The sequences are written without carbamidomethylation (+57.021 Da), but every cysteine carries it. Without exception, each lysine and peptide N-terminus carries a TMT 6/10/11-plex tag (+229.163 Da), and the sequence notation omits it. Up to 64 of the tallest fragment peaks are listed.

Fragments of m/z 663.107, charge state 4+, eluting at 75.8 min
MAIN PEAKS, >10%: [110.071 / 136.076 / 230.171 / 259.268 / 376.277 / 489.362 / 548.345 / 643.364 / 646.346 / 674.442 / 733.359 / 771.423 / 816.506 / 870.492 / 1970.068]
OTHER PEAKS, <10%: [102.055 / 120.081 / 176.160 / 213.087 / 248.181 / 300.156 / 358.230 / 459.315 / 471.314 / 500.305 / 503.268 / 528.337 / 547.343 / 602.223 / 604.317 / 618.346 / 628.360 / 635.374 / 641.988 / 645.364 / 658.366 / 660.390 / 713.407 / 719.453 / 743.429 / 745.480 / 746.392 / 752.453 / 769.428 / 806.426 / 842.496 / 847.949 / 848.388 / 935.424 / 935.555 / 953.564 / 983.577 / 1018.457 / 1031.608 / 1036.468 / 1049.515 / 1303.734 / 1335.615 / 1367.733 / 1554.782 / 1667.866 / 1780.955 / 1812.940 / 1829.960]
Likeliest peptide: SGETEDSTIADIAVATNAGQIK
Confidence: secure, 99%
Modified residues: only the fixed ones
Calculated mass: 2648.3910 Da
Cleavages seen: 12 of 21
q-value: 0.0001
Residues the ladder does not order: S1-E3, I9-D11, I12-V14, A15-N17, G19-Q20
Peak identities: 102.055 immonium E; 230.171 intact tag; 300.156 int IAD; 376.277 y1; 489.362 y2; 503.268 b3; 604.317 b4; 674.442 y4; 733.359 b5; 745.480 y5; 842.496 y6-NH3; 848.388 b6; 935.424 b7; 1018.457 b8-H2O; 1031.608 y8; 1036.468 b8; 1335.615 b11

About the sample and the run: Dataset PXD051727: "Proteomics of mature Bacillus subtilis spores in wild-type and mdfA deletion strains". The material is from Bacillus subtilis PY79. Sample conditions: strain: PY79; material: mature spores; extract: high pH reversed-phase peptide fraction; fraction: 3. The digestion used trypsin. MS/MS acquired on Orbitrap Fusion.